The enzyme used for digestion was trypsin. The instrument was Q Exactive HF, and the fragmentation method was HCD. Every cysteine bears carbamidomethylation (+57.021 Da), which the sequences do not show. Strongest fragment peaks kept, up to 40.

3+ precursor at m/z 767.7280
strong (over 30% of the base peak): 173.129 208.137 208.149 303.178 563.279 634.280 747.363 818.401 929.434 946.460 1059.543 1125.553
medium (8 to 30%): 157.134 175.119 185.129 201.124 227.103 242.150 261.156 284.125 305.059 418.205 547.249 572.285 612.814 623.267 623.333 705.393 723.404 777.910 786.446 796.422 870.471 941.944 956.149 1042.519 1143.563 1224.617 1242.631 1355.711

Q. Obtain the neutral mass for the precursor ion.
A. Result 2300.162 Da; calc: (m/z − 1.00728) × 3.

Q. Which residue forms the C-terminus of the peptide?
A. Arginine, written R.

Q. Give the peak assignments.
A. 175.12 (y(1) +R), 303.18 (y(2) +Q), 418.21 (y(3) +D), 547.25 (y(4) +E), 634.28 (y(5) +S), 747.36 (y(6) +L), 818.40 (y(7) +A), 946.46 (y(8) +Q), 1059.54 (y(9) +L), 185.13 (b(2) +IA), 623.33 (b(6)), 1042.52 (b(11)), 1143.56 (b(12) +T), 572.29 (b(12)++), 1242.63 (b(13) +V), 1355.71 (b(14) +L), 777.91 (b(16)++ +QA), 929.43 (y(8)-NH3), 1125.55 (b(12)-H2O), 563.28 (b(12)-H2O++), 1224.62 (b(13)-H2O), 612.81 (b(13)-H2O++), 157.13 (a(2)), 173.13 (int TV-CO), 201.12 (int TV), 242.15 (int LQ)

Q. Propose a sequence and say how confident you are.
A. IALMGHSFGGATVLQALSEDQR 0.99

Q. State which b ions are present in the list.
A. b2, b6, b11, b12, b13, b14 and b16.

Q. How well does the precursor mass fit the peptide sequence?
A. With a calculated m/z of 767.7267, the error comes to +1.7 ppm.